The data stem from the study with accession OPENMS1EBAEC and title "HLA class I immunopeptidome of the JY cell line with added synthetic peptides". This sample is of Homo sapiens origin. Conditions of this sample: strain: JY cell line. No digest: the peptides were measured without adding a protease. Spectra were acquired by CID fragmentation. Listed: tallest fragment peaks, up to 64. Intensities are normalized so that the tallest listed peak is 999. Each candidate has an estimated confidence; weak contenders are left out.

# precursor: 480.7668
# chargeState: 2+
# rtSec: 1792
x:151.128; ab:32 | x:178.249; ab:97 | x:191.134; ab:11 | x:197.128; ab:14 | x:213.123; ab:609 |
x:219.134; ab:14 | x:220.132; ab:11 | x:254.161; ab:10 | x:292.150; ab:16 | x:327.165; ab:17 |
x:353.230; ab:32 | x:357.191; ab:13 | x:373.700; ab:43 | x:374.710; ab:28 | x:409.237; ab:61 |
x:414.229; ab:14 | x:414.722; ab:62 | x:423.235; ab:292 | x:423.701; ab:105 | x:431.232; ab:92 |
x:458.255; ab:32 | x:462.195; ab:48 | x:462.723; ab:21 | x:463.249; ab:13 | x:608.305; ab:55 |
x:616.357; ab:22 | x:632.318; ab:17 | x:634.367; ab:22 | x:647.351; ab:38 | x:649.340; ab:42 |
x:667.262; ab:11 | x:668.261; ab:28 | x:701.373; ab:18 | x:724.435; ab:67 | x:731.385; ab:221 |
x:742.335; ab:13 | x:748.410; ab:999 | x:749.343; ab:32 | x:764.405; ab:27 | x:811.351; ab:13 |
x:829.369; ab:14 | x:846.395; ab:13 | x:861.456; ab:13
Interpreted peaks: 213.123 = y2, 327.165 = y3, 608.305 = y6, 764.405 = y7, 861.456 = y8, 431.232 = y8(2+), 197.128 = b2, 353.230 = b3, 634.367 = b6, 748.410 = b7, 374.710 = b7(2+), 423.235 = b8(2+), 373.700 = y7-H2O(2+), 616.357 = b6-H2O, 731.385 = b7-NH3, 414.229 = b8-H2O(2+), 414.722 = b8-NH3(2+), 254.161 = internal-PR, 649.340 = internal-PRPPSN
Candidate peptides:
1. VPRPPSNPP (prob. 0.99)
Formula: C43H69N13O12
Monoisotopic mass: 959.5189 Da
Bonds covered: 6 of 8
Precursor neutral mass: 959.519 Da
Order not fixed by the main ion series: P4-S6